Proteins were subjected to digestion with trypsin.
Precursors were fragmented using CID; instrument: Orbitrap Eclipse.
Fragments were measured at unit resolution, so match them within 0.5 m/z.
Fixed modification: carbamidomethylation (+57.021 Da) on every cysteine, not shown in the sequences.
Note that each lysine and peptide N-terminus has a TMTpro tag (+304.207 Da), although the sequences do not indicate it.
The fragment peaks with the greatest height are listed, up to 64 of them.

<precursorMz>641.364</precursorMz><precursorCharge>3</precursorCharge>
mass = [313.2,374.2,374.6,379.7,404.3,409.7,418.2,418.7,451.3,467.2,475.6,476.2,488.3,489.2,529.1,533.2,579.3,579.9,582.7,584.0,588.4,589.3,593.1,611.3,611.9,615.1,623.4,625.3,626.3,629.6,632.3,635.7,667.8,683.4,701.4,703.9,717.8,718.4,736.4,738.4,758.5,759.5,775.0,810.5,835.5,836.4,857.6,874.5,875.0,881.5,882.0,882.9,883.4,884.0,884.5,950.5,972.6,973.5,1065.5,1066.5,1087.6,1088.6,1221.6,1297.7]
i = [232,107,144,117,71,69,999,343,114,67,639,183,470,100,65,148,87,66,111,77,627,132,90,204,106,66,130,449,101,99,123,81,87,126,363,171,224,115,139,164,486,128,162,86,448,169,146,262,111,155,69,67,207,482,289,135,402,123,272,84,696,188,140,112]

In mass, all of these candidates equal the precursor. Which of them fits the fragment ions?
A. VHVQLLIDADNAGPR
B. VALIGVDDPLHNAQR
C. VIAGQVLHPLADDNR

VALIGVDDPLHNAQR, candidate B.

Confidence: 0.99
Labelled peaks: 313.2 -> y5^2; 374.2 -> y3; 404.3 -> b1; 418.2 -> y7^2; 475.6 -> y8^2; 488.3 -> y4; 489.2 -> y4+i; 533.2 -> y9^2; 582.7 -> y10^2; 584.0 -> b9-H2O^2; 588.4 -> b3; 589.3 -> b3+i; 593.1 -> b9^2; 611.3 -> y11^2; 625.3 -> y5; 626.3 -> y5+i; 635.7 -> precursor-H2O^3; 667.8 -> y12^2; 683.4 -> b4-H2O; 701.4 -> b4; 717.8 -> b11^2; 738.4 -> y6; 758.5 -> b5; 759.5 -> b5+i; 775.0 -> b12^2; 810.5 -> b13^2; 835.5 -> y7; 836.4 -> y7+i; 857.6 -> b6; 874.5 -> b14^2; 950.5 -> y8; 972.6 -> b7; 973.5 -> b7+i; 1065.5 -> y9; 1066.5 -> y9+i; 1087.6 -> b8; 1088.6 -> b8+i; 1221.6 -> y11; 1297.7 -> b10